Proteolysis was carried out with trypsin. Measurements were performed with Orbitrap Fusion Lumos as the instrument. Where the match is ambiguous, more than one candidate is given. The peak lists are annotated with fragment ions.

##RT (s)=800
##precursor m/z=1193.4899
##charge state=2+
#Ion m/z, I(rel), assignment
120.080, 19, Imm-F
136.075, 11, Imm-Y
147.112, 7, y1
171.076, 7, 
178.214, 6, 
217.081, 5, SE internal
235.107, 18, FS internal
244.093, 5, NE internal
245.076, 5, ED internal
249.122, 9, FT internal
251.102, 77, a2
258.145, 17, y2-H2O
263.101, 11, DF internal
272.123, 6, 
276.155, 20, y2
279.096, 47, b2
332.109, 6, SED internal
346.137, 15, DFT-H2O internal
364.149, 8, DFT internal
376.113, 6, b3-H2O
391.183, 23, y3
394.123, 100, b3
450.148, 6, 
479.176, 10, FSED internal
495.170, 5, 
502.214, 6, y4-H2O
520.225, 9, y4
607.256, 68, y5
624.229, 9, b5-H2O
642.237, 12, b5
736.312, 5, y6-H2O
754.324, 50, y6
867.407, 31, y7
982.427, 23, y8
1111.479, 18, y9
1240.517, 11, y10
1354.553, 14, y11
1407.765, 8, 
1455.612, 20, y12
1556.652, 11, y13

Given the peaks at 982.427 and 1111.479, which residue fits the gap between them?
The difference is 129.052, which corresponds to glutamate (E), residue mass 129.043.

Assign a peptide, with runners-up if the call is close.
DYDFTSTTTNEEDLFSEDEK [0.99]

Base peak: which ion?
m/z: 394.123 | Ion: b3 | Description: the first 3 residues (DYD), charge 1+

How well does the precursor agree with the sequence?
The calculated m/z comes out at 1193.4901, for an error of -0.1 ppm.

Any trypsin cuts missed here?
The peptide contains none.